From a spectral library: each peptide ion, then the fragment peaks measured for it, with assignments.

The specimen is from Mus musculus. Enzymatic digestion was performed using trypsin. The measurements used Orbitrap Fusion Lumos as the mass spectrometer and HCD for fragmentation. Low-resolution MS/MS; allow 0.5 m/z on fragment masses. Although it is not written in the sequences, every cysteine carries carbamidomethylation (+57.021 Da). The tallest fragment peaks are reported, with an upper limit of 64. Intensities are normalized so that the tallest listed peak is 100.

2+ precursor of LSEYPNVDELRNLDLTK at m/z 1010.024
129.2(12) "y1-H2O"; 130.2(6);
136.1(9) "immonium Y"; 147.2(13) "y1";
183.2(9) "b2-H2O"; 201.2(12) "b2";
248.2(25) "y2"; 251.2(7);
266.2(17); 311.3(7);
312.2(29) "b3-H2O"; 330.2(29) "b3";
361.3(35) "y3"; 379.3(9);
380.3(8); 426.2(8);
465.3(13) "a4"; 476.3(7) "y4";
493.3(11) "b4"; 756.0(13);
764.2(100) "y13²⁺"; 765.0(25);
772.4(7) "b13²⁺"; 845.7(47) "y14²⁺";
846.5(12); 878.8(7);
879.7(8); 910.7(16);
953.2(17); 954.1(17);
957.5(26); 958.2(24);
989.0(21); 1001.3(44) "precursor-H2O²⁺";
1002.1(40); 1007.9(24);
1034.4(27); 1101.7(20) "y9";
1116.5(12); 1136.6(29);
1137.5(16); 1159.7(13);
1168.5(12); 1205.6(16);
1216.6(16) "y10"; 1217.6(14) "y10 M+1";
1248.4(11); 1292.5(27);
1293.4(11); 1313.2(7);
1314.2(16); 1315.0(10);
1323.8(8); 1348.8(7);
1429.6(13); 1430.7(9) "b12";
1510.8(7); 1526.8(38) "y13";
1527.8(29) "y13 M+1"; 1528.8(15);
1534.8(6); 1658.8(9) "b14";
1659.8(13); 1772.9(7)
Confidence: very high

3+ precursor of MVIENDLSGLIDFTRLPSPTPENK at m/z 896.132
129.0(17) "y1-H2O"; 130.1(10);
136.1(13); 158.1(14);
159.1(13); 187.2(9);
203.1(66) "a2"; 204.2(11);
215.1(13); 231.1(75) "b2";
243.1(20) "y2-H2O"; 261.1(14) "y2";
342.2(9); 344.2(16) "b3";
375.3(7); 427.2(8);
455.3(7) "b4-H2O"; 472.2(11);
473.3(12) "b4"; 487.4(19) "y4";
571.4(7) "y5-NH3"; 598.4(8);
630.3(7); 684.1(8);
685.2(12); 686.2(8);
694.1(11) "y12²⁺"; 702.4(9) "b6";
751.5(13) "y13²⁺"; 760.4(9);
780.7(10); 781.6(9);
799.4(9); 813.6(16);
882.6(18); 893.2(32) "y16²⁺";
894.1(18); 911.2(14);
912.1(12); 936.7(67) "y17²⁺";
937.7(27); 993.2(45) "y18²⁺";
994.2(18); 1000.8(14);
1045.5(15); 1046.4(15);
1050.8(39) "y19²⁺"; 1068.6(13);
1098.8(13) "y20-H2O²⁺"; 1107.8(86) "y20²⁺";
1108.7(44); 1163.4(27);
1164.2(14); 1172.3(100) "y21²⁺";
1173.2(56); 1220.3(15);
1221.3(10); 1228.8(98) "y22²⁺";
1229.7(70); 1230.8(8);
1278.8(17); 1317.9(7);
1336.1(11); 1386.7(8) "y12"
Confidence: very high